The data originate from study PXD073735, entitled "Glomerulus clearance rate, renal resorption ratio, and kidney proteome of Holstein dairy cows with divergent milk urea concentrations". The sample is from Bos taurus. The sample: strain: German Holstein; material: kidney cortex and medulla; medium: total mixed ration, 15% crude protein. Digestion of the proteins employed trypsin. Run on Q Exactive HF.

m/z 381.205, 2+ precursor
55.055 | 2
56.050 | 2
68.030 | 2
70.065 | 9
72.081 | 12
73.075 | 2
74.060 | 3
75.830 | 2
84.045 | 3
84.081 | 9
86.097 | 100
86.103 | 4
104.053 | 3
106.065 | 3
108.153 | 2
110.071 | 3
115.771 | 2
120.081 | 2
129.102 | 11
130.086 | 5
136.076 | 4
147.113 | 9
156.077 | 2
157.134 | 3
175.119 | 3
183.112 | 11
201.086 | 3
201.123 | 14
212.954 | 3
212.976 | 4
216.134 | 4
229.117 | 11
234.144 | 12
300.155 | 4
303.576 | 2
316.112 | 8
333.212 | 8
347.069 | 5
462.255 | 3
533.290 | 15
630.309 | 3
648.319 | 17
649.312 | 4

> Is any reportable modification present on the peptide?
None to report.

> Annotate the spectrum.
immonium L/I (86.10), y6 (648.32), y5 (533.29), a2 (201.12), immonium V (72.08), y2 (234.14), y1-H2O (129.10), b2 (229.12), immonium K-NH3 (84.08), y1 (147.11), y3 (333.21), DAE internal (316.11), y1-NH3 (130.09), y2-H2O (216.13), b3 (300.16), AE internal (201.09), y6-H2O (630.31), y4 (462.26), immonium E-H2O (84.05)

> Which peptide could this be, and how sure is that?
LDAEVSK (0.99)

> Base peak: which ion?
That's immonium L/I at m/z 86.097, in other words the immonium ion of leucine or isoleucine.